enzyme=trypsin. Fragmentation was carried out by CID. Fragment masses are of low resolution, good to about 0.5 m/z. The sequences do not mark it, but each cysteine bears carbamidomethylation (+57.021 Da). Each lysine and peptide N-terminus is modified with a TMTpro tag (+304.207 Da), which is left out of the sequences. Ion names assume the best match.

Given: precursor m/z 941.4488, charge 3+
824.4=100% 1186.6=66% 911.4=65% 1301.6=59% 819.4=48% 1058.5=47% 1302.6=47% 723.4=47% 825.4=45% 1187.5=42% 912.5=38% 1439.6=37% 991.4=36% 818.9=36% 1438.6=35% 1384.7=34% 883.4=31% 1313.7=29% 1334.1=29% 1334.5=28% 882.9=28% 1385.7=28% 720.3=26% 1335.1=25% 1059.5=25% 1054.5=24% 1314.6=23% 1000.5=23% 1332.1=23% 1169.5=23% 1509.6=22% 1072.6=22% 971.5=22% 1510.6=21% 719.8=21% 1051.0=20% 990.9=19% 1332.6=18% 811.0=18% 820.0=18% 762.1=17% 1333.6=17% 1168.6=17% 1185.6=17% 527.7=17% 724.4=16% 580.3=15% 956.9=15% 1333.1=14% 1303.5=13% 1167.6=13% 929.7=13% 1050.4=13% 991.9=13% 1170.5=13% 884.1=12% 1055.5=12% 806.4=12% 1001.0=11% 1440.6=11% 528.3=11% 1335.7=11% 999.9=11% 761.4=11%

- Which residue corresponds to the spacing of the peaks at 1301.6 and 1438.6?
  The difference is 137.0, which corresponds to histidine (H), residue mass 137.1.

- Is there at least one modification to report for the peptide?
  No, none.

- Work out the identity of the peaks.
  580.3 is y(6), 911.4 is y(9) +SPF, 1058.5 is y(10) +F, 1186.6 is y(11) +Q, 1301.6 is y(12) +D, 1438.6 is y(13) +H, 720.3 is y(13)²⁺, 1509.6 is y(14) +A, 1051.0 is y(19)²⁺, 723.4 is b(4), 971.5 is b(6) +TF, 1072.6 is b(7) +T, 1185.6 is b(8) +L, 1313.7 is b(9) +Q, 1384.7 is b(10) +A, 761.4 is b(11)²⁺ +H, 818.9 is b(12)²⁺ +D, 883.4 is b(13)²⁺ +Q, 956.9 is b(14)²⁺ +F, 1169.5 is y(11)-NH3, 1054.5 is b(7)-H2O, 1167.6 is b(8)-H2O, 806.4 is b(5)-H2O or y(8)-H2O, 824.4 is y(8) or b(5), 990.9 is b(15)-H2O²⁺ or y(18)-H2O²⁺, 999.9 is y(18)²⁺ or b(15)²⁺, 1168.6 is y(11)-H2O or b(8)-NH3, 724.4 is b(4) 13C, 912.5 is y(9) 13C, 1055.5 is b(7)-H2O 13C, 1059.5 is y(10) 13C, 1170.5 is y(11)-NH3 13C, 1187.5 is y(11) 13C, 1302.6 is y(12) 13C, 1314.6 is b(9) 13C, 1385.7 is b(10) 13C, 1439.6 is y(13) 13C, 1510.6 is y(14) 13C

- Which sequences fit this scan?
  AMTDTFTLQAHDQFSPFSSSSGR (near certain, 99%)

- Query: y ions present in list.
  y6, y9, y10, y11, y12, y13, y14 and y19.

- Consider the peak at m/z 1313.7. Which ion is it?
  m/z 1313.7 is b(9): the first 9 residues (AMTDTFTLQ), charge 1+.

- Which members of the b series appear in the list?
  b4, b6, b7, b8, b9, b10, b11, b12, b13 and b14.

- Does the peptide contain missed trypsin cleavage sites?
  It has none.